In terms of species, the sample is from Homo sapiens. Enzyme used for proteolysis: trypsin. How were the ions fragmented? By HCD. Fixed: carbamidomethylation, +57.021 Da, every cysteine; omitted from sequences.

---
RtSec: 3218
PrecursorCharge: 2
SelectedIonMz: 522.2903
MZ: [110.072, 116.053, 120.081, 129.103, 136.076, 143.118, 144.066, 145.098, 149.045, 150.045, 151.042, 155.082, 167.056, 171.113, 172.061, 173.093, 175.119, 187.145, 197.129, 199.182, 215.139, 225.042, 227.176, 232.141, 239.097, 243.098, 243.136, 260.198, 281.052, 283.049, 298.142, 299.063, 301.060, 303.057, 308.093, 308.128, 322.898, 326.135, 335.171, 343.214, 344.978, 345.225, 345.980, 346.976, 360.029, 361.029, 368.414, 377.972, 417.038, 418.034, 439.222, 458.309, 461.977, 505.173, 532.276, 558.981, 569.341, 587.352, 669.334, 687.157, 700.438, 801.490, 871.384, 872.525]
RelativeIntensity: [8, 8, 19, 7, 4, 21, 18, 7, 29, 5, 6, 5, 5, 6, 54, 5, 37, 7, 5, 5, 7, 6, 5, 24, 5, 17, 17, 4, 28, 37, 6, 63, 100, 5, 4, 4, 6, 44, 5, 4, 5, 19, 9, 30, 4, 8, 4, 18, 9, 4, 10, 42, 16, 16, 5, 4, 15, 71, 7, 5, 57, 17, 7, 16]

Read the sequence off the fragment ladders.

The precursor at m/z 522.2903, charge 2+, has a neutral mass of 1042.566 Da.

y series, read from the C-terminus, beginning at water plus a proton (19.018):
y1 175.119: +156.101 = R
y2 232.141: +57.022 = G
y3 345.225: +113.084 = L/I
y4 458.309: +113.084 = L/I
y5 587.352: +129.043 = E
y6 700.438: +113.086 = L/I
y7 801.490: +101.052 = T
y8 872.525: +71.035 = A
End of the y ladder to MH+: 171.05 = possibly G + N

Take a proton (1.007) as the start and read the b series from the N-terminus:
b? 172.061: +171.054 = possibly G + N
b? 243.098: +71.037 = A

Partial sequence: <171.054>ATLELLGR. L stands for leucine or isoleucine, which have the same mass.

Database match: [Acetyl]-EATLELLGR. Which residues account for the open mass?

[Acetyl]-E accounts for the 171.054 gap (calc. 171.053).
Its calculated mass is 1042.566 Da, and the precursor gives 1042.566.

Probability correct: 0.99
Peak assignments: y5 = 587.352, y6 = 700.438, b1 = 172.061, b3-H2O = 326.135, y4 = 458.309, y1 = 175.119, y2 = 232.141, LG-CO internal = 143.118, y3 = 345.225, a1 = 144.066, LE internal = 243.136, b2 = 243.098, y7 = 801.490, y8 = 872.525, y5-H2O = 569.341, b4-H2O = 439.222, AT-CO internal = 145.098, TL-CO internal = 187.145, TL internal = 215.139, LG internal = 171.113, AT internal = 173.093, AT-H2O internal = 155.082, TL-H2O internal = 197.129, LL internal = 227.176, LL-CO internal = 199.182